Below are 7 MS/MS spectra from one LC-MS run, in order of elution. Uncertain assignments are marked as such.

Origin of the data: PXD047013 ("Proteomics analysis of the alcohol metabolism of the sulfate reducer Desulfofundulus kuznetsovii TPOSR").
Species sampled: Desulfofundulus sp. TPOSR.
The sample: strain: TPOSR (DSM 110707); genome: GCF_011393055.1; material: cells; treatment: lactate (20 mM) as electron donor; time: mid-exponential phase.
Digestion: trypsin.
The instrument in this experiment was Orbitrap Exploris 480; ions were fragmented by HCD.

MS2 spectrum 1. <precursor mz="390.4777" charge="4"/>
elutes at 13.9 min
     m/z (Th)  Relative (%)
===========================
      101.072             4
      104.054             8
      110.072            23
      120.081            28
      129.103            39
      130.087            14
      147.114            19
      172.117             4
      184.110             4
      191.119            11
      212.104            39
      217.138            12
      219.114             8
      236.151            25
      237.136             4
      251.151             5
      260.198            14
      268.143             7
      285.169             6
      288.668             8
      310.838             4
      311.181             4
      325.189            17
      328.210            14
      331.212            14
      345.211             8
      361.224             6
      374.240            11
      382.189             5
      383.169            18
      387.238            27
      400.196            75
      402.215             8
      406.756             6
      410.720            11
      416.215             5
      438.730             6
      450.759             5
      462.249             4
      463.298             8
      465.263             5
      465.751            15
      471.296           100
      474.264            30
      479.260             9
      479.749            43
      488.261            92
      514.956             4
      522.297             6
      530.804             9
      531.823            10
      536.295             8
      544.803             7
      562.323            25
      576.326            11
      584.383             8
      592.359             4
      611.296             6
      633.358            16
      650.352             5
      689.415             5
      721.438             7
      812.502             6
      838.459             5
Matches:
1) QRDPNKVHIPNIK | near certain, 99%
Modifications: none
Calculated monoisotopic mass: 1557.8740 Da
Observed mass: 1557.882 Da
Order taken from the database: Q1-R2, K6-V7
Interpreted peaks: {"y1": 147.114, "y2": 260.198, "y3": 374.240, "y4": 471.296, "y4++": 236.151, "y5": 584.383, "y6": 721.438, "y6++": 361.224, "y9++": 531.823, "y10+++": 387.238, "b2": 285.169, "b3": 400.196, "b5": 611.296, "b7": 838.459, "b8++": 488.261, "b9++": 544.803, "b11++": 650.352, "y1-H2O": 129.103, "y1-NH3": 130.087, "b2-NH3": 268.143, "b3-H2O": 382.189, "b3-NH3": 383.169, "b8-H2O++": 479.260, "b8-NH3++": 479.749, "b9-NH3++": 536.295, "a1": 101.072, "internal-PN-CO": 184.110, "internal-PN": 212.104, "internal-VH": 237.136, "internal-HI": 251.151, "internal-IPN": 325.189, "internal-HIPN": 462.249, "internal-PNKVH": 576.326, "internal-PNKVHI": 689.415, "imm H": 110.072}

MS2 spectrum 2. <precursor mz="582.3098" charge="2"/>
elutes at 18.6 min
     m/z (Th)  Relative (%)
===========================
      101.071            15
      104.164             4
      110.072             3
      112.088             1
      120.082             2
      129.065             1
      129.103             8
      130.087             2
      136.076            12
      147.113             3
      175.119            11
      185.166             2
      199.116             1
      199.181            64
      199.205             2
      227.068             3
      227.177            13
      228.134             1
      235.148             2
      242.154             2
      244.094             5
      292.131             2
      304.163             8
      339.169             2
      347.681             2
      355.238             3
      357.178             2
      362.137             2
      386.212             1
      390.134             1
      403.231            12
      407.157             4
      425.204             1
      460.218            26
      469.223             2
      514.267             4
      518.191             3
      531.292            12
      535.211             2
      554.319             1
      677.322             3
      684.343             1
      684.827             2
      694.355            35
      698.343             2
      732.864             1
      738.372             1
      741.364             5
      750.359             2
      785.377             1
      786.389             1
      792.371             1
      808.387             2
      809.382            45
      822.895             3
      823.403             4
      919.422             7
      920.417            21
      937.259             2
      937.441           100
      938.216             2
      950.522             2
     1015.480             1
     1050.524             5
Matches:
1) LIQDYQVER | near certain, 99%
Modifications: none
Calculated monoisotopic mass: 1162.5982 Da
Observed mass: 1162.605 Da
Order taken from the database: none
Interpreted peaks: {"y1": 175.119, "y2": 304.163, "y3": 403.231, "y4": 531.292, "y5": 694.355, "y5++": 347.681, "y6": 809.382, "y7": 937.441, "y7++": 469.223, "y8": 1050.524, "b2": 227.177, "b3": 355.238, "y4-NH3": 514.267, "y5-NH3": 677.322, "y5-NH3++": 339.169, "y7-H2O": 919.422, "y7-NH3": 920.417, "y7-H2O++": 460.218, "a2": 199.181, "internal-QV": 228.134, "internal-QD": 244.094, "internal-YQ": 292.131, "internal-IQD": 357.178, "internal-QDY": 407.157, "imm Q": 101.071, "imm R-NH3": 112.088, "imm Y": 136.076}

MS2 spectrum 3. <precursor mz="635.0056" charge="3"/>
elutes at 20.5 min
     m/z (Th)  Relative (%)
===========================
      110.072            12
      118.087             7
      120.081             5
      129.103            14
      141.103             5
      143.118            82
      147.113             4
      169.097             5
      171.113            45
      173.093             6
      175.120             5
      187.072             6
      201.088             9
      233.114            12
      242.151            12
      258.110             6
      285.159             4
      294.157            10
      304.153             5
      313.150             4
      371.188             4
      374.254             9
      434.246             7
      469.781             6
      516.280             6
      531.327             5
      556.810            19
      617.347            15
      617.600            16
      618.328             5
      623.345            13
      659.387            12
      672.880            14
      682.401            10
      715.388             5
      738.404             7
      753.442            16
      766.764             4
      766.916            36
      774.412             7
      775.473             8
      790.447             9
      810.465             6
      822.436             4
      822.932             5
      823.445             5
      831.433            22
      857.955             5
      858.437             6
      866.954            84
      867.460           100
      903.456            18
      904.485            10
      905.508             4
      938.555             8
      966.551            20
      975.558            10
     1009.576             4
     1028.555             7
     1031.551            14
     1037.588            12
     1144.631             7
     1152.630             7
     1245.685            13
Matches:
1) AVAEGMVTLKEDGIDKAR | near certain, 99%
Modifications: none
Calculated monoisotopic mass: 1901.9881 Da
Observed mass: 1901.995 Da
Order taken from the database: A1-V2, G13-D15, K16-A17
Interpreted peaks: {"y1": 175.120, "y3": 374.254, "y6": 659.387, "y7": 774.412, "y8": 903.456, "y9": 1031.551, "y9++": 516.280, "y10": 1144.631, "y11": 1245.685, "y11++": 623.345, "y12++": 672.880, "y13++": 738.404, "y14++": 766.916, "y15++": 831.433, "y16++": 866.954, "b2": 171.113, "b3": 242.151, "y15-H2O++": 822.436, "y16-H2O++": 857.955, "y16-NH3++": 858.437, "a2": 143.118, "internal-AE-CO": 173.093, "internal-EG": 187.072, "internal-AE": 201.088, "internal-AEG": 258.110, "y15-H2O++ isotope": 822.932, "y16++ isotope": 867.460}
Probably co-isolated: AVNRQLAGGVADV (2+), giving y1 118.087, y2 233.114, b3 285.159, y3 304.153, b6 682.401, b7 753.442, b8 810.465, b10 966.551, b11 1037.588

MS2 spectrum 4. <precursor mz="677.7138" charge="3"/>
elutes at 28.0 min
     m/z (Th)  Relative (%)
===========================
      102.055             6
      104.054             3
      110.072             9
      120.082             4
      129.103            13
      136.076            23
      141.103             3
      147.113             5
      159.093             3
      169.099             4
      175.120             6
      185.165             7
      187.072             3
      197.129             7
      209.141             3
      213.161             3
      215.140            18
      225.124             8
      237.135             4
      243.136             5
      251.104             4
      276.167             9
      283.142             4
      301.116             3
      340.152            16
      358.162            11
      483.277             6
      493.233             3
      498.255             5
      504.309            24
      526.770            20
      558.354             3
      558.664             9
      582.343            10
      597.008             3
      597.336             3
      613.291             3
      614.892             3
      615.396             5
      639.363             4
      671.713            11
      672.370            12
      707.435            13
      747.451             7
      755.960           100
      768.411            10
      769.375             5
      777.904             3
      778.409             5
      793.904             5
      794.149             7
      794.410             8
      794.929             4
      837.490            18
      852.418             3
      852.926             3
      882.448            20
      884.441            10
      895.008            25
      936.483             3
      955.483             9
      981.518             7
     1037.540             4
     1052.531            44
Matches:
1) ELDYPGQIKVTIIRETR | near certain, 99%
Modifications: none
Calculated monoisotopic mass: 2030.1160 Da
Observed mass: 2030.120 Da
Order taken from the database: E1-L2, G6-Q7, K9-E15
Interpreted peaks: {"y1": 175.120, "y2": 276.167, "y9++": 558.354, "y10++": 614.892, "y12++": 707.435, "y13++": 755.960, "y14++": 837.490, "y14+++": 558.664, "y15++": 895.008, "y15+++": 597.008, "b2": 243.136, "b3": 358.162, "y13-NH3++": 747.451, "b2-H2O": 225.124, "b3-H2O": 340.152, "a1": 102.055, "a2": 215.140, "p-H2O+++": 671.713, "internal-PGQ": 283.142, "imm Y": 136.076, "y10++ isotope": 615.396}

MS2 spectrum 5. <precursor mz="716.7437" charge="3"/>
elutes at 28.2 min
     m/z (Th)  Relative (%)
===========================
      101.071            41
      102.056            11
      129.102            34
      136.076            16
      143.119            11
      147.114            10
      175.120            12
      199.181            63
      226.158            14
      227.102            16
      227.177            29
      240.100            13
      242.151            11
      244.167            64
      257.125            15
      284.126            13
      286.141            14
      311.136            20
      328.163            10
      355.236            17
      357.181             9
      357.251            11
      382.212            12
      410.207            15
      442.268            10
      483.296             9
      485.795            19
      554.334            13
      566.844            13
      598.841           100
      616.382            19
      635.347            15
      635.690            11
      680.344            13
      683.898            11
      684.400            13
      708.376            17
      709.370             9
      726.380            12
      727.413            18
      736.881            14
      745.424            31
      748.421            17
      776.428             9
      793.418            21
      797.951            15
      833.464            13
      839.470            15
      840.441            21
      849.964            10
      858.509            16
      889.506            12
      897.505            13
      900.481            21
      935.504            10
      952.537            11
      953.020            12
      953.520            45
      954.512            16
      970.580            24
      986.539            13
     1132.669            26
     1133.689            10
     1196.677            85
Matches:
1) IIQQAVEGLPEGPIM(ox)AKIPK | near certain, 99%
Modifications: oxidation on M15
Calculated monoisotopic mass: 2147.2024 Da
Observed mass: 2147.209 Da
Order taken from the database: P10-E11, G12-K17
Interpreted peaks: {"y1": 147.114, "y2": 244.167, "y3": 357.251, "y9": 970.580, "y9++": 485.795, "y11": 1196.677, "y11++": 598.841, "y13++": 683.898, "y14++": 748.421, "y15++": 797.951, "y16++": 833.464, "y17++": 897.505, "b2": 227.177, "b3": 355.236, "b4": 483.296, "b5": 554.334, "b8": 839.470, "y1-H2O": 129.102, "y2-H2O": 226.158, "y11-CH4SO++": 566.844, "a2": 199.181, "internal-PE": 227.102, "internal-IQ": 242.151, "internal-QQ": 257.125, "internal-PEG": 284.126, "internal-VEG": 286.141, "internal-QQA": 328.163, "internal-AVEG": 357.181, "imm Q": 101.071, "imm E": 102.056, "y13++ isotope": 684.400}

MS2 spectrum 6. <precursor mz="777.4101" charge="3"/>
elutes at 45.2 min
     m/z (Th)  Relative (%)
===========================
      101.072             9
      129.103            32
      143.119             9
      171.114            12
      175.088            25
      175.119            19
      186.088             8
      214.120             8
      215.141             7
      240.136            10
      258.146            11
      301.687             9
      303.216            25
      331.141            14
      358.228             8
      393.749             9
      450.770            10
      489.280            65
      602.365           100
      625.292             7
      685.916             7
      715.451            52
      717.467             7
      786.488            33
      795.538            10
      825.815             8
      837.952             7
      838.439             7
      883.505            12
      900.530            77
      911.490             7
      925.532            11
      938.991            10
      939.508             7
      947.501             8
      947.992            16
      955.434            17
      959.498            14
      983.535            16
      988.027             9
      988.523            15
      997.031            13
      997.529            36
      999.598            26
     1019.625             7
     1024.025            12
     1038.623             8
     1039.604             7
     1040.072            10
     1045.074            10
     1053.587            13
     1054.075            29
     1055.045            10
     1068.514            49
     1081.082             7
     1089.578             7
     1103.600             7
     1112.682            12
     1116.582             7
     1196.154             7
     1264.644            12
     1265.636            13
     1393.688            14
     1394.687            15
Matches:
1) VAIEGWGVTAEKNALELAAEMK | toss-up, 60%
Observed mass: 2329.208 Da
Interpreted peaks: {"y10": 1089.578, "y16++": 837.952, "y18++": 959.498, "y19++": 1024.025, "b2": 171.114, "y1-H2O": 129.103, "a2": 143.119}

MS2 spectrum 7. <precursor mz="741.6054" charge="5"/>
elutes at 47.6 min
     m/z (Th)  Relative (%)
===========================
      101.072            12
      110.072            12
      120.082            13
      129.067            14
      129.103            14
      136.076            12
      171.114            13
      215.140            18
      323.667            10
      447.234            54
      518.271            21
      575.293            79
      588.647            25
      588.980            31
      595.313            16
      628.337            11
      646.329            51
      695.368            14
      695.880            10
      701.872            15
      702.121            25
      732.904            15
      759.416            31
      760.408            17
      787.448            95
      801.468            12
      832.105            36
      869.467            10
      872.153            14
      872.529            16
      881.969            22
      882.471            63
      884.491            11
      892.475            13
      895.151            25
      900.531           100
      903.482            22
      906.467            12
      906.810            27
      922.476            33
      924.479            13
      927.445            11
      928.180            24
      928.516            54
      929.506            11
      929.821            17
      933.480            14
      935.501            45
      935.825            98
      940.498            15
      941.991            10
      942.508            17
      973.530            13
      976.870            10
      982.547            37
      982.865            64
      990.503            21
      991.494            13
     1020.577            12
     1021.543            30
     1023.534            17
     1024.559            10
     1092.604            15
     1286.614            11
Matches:
1) VAIREFALPTLSIEGLKSLYDTGHAVYLAGAGNTR | very likely, 90%
Modifications: none
Calculated monoisotopic mass: 3702.9733 Da
Observed mass: 3702.991 Da
Order taken from the database: V1-A2, I3-A7, P9-T10, L11-A25, G32-R35
Interpreted peaks: {"y4": 447.234, "y5": 518.271, "y6": 575.293, "y7": 646.329, "y7++": 323.667, "y8": 759.416, "y9": 922.476, "y10": 1021.543, "y25+++": 869.467, "y27+++": 935.501, "b2": 171.114, "b7": 787.448, "b8": 900.531, "b25+++": 895.151, "b26+++": 928.180, "b27+++": 982.547, "internal-AG-CO": 101.072, "internal-AG": 129.067, "internal-TL": 215.140, "imm H": 110.072, "imm F": 120.082, "imm Y": 136.076, "b26+++ isotope": 928.516}